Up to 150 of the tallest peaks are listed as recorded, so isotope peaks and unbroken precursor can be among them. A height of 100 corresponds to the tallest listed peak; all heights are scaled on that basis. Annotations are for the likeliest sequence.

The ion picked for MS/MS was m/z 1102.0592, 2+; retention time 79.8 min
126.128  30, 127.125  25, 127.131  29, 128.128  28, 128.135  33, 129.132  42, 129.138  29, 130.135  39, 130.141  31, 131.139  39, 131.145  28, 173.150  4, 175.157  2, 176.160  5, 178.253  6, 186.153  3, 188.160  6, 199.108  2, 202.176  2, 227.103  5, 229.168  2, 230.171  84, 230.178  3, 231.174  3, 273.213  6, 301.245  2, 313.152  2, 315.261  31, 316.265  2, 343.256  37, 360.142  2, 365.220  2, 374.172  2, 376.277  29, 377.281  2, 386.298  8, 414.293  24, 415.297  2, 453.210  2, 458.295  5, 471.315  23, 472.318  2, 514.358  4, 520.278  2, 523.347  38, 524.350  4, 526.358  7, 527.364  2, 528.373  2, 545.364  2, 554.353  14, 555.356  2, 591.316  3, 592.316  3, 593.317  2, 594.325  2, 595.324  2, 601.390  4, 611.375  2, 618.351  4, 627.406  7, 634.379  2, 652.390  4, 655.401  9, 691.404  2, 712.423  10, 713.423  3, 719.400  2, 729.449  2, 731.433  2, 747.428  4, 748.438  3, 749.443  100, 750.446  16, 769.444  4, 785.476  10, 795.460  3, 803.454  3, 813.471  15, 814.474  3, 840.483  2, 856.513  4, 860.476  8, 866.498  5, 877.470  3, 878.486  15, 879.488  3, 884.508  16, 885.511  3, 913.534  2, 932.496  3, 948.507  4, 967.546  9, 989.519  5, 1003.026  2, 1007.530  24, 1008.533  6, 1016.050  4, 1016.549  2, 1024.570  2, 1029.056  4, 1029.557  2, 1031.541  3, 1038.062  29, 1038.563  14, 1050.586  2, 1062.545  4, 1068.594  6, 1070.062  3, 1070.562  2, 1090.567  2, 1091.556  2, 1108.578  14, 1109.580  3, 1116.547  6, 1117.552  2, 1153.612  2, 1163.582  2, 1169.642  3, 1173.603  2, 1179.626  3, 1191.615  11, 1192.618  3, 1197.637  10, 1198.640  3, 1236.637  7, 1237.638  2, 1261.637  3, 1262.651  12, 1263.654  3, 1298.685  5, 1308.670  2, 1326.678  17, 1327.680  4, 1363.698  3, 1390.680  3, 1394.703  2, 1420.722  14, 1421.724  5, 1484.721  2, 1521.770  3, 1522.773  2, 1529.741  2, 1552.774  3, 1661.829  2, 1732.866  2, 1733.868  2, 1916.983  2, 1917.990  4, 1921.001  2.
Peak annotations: 376.277 (y1 +K(tmt)), 523.347 (y2 +F), 652.390 (y3 +E), 749.443 (y4 +P), 878.486 (y5 +E), 1007.530 (y6 +E), 1108.578 (y7 +T), 1484.721 (y11), 343.256 (b1 +(tmt)-L), 414.293 (b2 +A), 471.315 (b3 +G), 618.351 (b4 +M(ox)), 719.400 (b5 +T), 877.470 (b7 +GT), 948.507 (b8 +A), 634.379 (y3-H2O), 731.433 (y4-H2O), 860.476 (y5-H2O), 989.519 (y6-H2O), 1090.567 (y7-H2O), 1091.556 (y7-NH3), 1191.615 (y8-CH4SO), 1262.651 (y9-CH4SO), 1363.698 (y10-CH4SO), 1420.722 (y11-CH4SO), 1521.770 (y12-CH4SO), 554.353 (b4-CH4SO), 655.401 (b5-CH4SO), 712.423 (b6-CH4SO), 813.471 (b7-CH4SO), 884.508 (b8-CH4SO), 1031.541 (b9-CH4SO), 1261.637 (b11-CH4SO), 1390.680 (b12-CH4SO), 315.261 (a1), 386.298 (a2), 691.404 (a5), 1070.062 (p-CH4SO++), 199.108 (EP-CO internal), 227.103 (EP internal), 360.142 (TEE internal), 374.172 (PEF internal), 230.171 (intact tag), 126.128 (tag reporter), 127.125 (tag reporter), 127.131 (tag reporter), 128.128 (tag reporter), 128.135 (tag reporter), 129.132 (tag reporter), 129.138 (tag reporter), 130.135 (tag reporter), 130.141 (tag reporter), 131.139 (tag reporter), 131.145 (tag reporter), 231.174 (intact tag 13C), 316.265 (a1 13C), 377.281 (y1 13C), 415.297 (b2 13C), 472.318 (b3 13C), 524.350 (y2 13C), 555.356 (b4-CH4SO 13C), 713.423 (b6-CH4SO 13C), 750.446 (y4 13C), 814.474 (b7-CH4SO 13C), 879.488 (y5 13C), 885.511 (b8-CH4SO 13C), 1008.533 (y6 13C), 1070.562 (p-CH4SO++ 13C), 1109.580 (y7 13C), 1192.618 (y8-CH4SO 13C), 1263.654 (y9-CH4SO 13C), 1421.724 (y11-CH4SO 13C), 1522.773 (y12-CH4SO 13C)
Assignment: (tmt)-LAGM(ox)TGTAM(ox)TEEPEFK(tmt), 99%
Chemical formula: C89[13C]8H157N19[15N]2O32S2 | Calculated monoisotopic mass: 2202.0954 Da | Precursor mass error: +3.8 ppm | Share of listed intensity explained: 77% | Bonds covered: 14 of 15 | From protein: Protein translocase subunit SecA (secA, Q24MT3) | Species: Desulfitobacterium hafniense | Measured neutral mass: 2202.104 Da

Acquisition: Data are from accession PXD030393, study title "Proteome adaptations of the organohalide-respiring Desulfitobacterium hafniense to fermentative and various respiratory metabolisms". The sample originates from Desulfitobacterium hafniense DCB-2. The sample: strain: DCB-2; material: cells; extract: OFF-Gel peptide fraction; fraction: 02. Digestion protease: trypsin. Run on Orbitrap Fusion Lumos, fragmented with HCD.